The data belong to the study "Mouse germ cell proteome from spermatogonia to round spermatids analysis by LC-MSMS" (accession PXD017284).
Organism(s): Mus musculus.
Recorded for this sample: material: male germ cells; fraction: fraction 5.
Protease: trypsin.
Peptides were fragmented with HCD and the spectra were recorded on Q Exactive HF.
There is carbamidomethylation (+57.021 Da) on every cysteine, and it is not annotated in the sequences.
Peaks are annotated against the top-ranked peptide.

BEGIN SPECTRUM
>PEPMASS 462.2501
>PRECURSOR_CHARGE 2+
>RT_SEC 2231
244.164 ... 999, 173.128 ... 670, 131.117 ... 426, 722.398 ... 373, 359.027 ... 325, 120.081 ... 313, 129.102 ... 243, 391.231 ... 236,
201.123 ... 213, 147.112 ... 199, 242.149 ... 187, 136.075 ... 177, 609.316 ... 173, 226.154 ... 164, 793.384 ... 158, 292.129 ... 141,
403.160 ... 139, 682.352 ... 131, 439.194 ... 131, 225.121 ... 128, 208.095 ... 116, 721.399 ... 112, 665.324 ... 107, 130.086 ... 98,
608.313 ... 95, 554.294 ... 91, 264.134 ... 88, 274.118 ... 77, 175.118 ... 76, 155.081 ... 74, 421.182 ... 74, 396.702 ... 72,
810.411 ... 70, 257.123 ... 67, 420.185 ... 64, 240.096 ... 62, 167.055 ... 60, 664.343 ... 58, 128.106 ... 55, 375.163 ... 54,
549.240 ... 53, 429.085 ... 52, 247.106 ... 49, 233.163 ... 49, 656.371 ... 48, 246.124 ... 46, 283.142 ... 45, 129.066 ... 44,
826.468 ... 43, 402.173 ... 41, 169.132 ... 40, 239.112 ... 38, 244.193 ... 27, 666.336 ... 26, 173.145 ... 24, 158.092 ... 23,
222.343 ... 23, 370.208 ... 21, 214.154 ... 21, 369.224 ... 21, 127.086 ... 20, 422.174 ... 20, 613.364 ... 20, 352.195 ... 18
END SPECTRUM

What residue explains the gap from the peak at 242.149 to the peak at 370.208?
The peaks are 128.059 apart, matching glutamine (Q) with residue mass 128.059.

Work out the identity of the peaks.
147.112 y1
244.164 y2
391.231 y3
554.294 y4
682.352 y5
810.411 y6
242.149 b2
370.208 b3
129.102 y1-H2O
130.086 y1-NH3
226.154 y2-H2O
665.324 y5-NH3
793.384 y6-NH3
225.121 b2-NH3
352.195 b3-H2O
214.154 a2
420.185 internal QQY
439.194 internal QYF
120.081 imm. F
136.075 imm. Y

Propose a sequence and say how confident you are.
LQQYFPK [99%]

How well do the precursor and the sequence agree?
Error in ppm: -6.1 (calculated m/z 462.2529).

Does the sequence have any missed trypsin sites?
No, none.

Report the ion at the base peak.
Assignment for m/z 244.164: y2, i.e. the last 2 residues (PK), charge 1+.

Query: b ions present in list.
b2 and b3.